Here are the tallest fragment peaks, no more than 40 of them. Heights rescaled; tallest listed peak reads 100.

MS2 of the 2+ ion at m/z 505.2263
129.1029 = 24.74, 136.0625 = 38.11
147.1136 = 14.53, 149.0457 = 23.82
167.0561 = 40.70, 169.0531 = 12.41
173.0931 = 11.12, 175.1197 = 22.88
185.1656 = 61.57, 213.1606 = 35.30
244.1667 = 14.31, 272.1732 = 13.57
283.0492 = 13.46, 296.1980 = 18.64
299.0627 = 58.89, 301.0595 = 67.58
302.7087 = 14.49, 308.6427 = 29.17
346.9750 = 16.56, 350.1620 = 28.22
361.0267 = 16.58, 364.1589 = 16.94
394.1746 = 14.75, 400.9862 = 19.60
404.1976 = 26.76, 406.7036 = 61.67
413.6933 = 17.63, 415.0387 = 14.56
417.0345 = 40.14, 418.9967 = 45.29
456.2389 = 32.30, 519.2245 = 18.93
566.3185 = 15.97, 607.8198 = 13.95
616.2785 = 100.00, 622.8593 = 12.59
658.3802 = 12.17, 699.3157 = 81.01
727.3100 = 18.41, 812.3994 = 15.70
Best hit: VLT(ph)PDC(cam)PK
P(correct): 99%
PTMs: phosphorylation on T3 and carbamidomethylation on C6 | Formula: C40H69N10O16PS | Calculated mass: 1008.4351 Da | Share of listed intensity explained: 50% | Bonds covered: 6 of 7 | Source protein: Glutamate receptor 4 (GRIA4, P48058) | Measured neutral mass: 1008.438 Da | Residues the ladder does not order: V1-L2
Fragment assignments: {"147.1136": "y1", "244.1667": "y2", "404.1976": "y3", "519.2245": "y4", "616.2785": "y5", "308.6427": "y5^2", "213.1606": "b2", "394.1746": "b3", "129.1029": "y1-H2O", "699.3157": "y6-H3PO4", "350.1620": "y6-H3PO4^2", "812.3994": "y7-H3PO4", "406.7036": "y7-H3PO4^2", "296.1980": "b3-H3PO4", "185.1656": "a2", "456.2389": "precursor-H3PO4^2"}

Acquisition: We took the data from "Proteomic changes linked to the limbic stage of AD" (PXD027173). Source organism: Homo sapiens. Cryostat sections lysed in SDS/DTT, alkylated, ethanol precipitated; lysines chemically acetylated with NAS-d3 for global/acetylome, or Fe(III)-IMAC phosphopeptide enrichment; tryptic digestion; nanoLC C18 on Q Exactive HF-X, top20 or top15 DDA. The sample: material: brain tissue, perirhinal cortex; clinical group: Alzheimer's disease (Braak stage III-IV); extract: Fe(III)-IMAC phosphopeptide enrichment. Cleaved with trypsin. Peptide fragmentation: HCD.